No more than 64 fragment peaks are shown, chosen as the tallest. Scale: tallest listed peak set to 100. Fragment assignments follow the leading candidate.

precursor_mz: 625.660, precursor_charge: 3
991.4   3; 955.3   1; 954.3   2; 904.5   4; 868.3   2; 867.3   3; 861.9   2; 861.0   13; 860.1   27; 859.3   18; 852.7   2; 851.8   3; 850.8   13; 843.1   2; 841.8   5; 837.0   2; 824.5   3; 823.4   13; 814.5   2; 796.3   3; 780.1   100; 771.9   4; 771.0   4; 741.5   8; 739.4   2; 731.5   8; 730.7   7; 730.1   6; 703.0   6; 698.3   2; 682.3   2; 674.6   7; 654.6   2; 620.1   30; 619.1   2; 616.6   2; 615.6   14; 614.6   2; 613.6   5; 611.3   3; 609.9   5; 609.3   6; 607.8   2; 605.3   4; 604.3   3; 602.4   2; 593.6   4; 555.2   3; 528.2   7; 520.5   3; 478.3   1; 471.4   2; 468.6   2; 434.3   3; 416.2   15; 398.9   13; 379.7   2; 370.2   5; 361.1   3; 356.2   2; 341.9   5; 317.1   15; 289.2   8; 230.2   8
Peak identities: y4 = 416.2, y15^2 = 703.0, y16^2 = 731.5, y17^2 = 780.1, b1 = 317.1, b4 = 528.2, b6 = 682.3, b7 = 739.4, b8 = 796.3, b9 = 867.3, b9^2 = 434.3, b10 = 954.3, b17^2 = 850.8, a1 = 289.2, b8^2 or y12^3 = 398.9, b9 iso1 = 868.3, b10 iso1 = 955.3
Ranked matches:
* [TMT6plex]-SPGGPGGGASYSVRPSGR | confident, 99%
Modified residues: a TMT 6/10/11-plex tag on the N-terminus; Molecular formula: C76[13C]4H128N25[15N]O26; Theoretical neutral mass: 1873.9598 Da; Explained intensity: 44%; Bonds covered: 11 of 17; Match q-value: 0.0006; Neutral mass: 1873.958 Da

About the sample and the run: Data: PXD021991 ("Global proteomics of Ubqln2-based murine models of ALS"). Species in the dataset: Homo sapiens and Mus musculus. Urea lysis, reduction/alkylation, methanol-chloroform precipitation, LysC/trypsin digestion, TMT10-plex labelling, basic-pH reversed-phase fractionation (12 fractions), nanoLC C18 with SPS-MS3 on an Orbitrap Fusion. Sample conditions: material: hippocampus; tmt channels: Ubqln2 knockout and wild type littermates mixed; method: TMT10-plex SPS-MS3, Orbitrap Fusion; fraction: 1. Protease used: trypsin. Ion dissociation was performed by CID. Fragment m/z values are accurate only to about 0.5.